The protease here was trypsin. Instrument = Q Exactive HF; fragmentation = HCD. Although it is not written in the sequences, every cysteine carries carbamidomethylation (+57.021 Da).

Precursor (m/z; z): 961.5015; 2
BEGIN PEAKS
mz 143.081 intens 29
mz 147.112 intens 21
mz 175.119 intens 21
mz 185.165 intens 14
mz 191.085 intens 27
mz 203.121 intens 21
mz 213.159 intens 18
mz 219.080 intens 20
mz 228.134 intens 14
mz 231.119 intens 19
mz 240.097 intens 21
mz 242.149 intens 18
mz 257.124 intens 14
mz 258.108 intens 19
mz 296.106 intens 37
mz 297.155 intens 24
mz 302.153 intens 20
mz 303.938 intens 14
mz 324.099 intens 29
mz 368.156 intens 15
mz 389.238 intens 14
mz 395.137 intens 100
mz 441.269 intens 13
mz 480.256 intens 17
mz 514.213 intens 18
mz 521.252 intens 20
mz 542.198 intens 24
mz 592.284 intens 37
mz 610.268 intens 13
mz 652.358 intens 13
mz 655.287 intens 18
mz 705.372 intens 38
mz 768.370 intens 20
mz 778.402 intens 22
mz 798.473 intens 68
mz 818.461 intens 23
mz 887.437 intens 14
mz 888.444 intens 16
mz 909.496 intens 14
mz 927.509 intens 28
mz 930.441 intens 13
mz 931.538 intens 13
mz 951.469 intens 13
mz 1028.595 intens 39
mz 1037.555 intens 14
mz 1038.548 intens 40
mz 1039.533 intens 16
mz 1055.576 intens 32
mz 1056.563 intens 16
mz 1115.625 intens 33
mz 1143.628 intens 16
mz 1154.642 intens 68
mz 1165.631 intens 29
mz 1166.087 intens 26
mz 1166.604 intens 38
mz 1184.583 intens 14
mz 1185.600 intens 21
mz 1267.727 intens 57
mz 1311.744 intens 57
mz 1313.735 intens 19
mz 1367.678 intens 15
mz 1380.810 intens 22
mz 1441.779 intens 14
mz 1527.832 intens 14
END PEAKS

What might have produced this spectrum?
1. CYAFLLVQEPAQIIEK (90%)

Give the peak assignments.
  147.11 y1
  389.24 y3
  798.47 y7
  927.51 y8
  1055.58 y9
  1154.64 y10
  1267.73 y11
  1380.81 y12
  324.10 b2
  395.14 b3
  542.20 b4
  655.29 b5
  768.37 b6
  909.50 y8-H2O
  1037.56 y9-H2O
  1038.55 y9-NH3
  296.11 a2
  514.21 a4
  297.16 int. PAQ